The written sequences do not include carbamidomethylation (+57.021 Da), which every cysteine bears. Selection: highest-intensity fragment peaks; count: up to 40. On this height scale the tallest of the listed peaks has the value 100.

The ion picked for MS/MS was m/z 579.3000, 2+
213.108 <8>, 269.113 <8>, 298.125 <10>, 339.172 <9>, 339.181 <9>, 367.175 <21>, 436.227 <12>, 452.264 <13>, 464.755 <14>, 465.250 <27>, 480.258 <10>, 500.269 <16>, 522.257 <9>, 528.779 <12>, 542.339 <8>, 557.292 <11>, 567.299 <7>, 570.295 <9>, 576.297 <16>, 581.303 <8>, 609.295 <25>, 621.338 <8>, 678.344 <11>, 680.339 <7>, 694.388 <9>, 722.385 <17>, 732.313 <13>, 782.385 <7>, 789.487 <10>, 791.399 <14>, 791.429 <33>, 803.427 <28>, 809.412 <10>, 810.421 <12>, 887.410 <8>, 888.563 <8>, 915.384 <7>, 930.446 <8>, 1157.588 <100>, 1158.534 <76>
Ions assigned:
- y4, 436.23
- y6 +EL, 678.34
- y7 +L, 791.43
- y8++ +H, 464.76
- y9++ +A, 500.27
- y10++ +G, 528.78
- b4, 367.18
- b5 +L, 480.26
- b6 +E, 609.30
- b7 +L, 722.39
- b8 +S, 809.41
- b8-H2O, 791.40
- a5, 452.26
- a6, 581.30
- a7, 694.39
- precursor-H2O++, 570.30
Call: TGAHLELSMAK (firm)
Modified residues: none
Chemical formula: C49H84N14O16S
Theoretical neutral mass: 1156.5910 Da
Error: -4.8 ppm
Intensity explained: 36%
Backbone bonds with an ion: 8 of 10
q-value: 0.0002
Measured neutral mass: 1156.585 Da

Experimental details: Recorded for this sample: extract: PBS wash with protease inhibitors. Enzyme used for proteolysis: trypsin. Instrument: timsTOF Pro.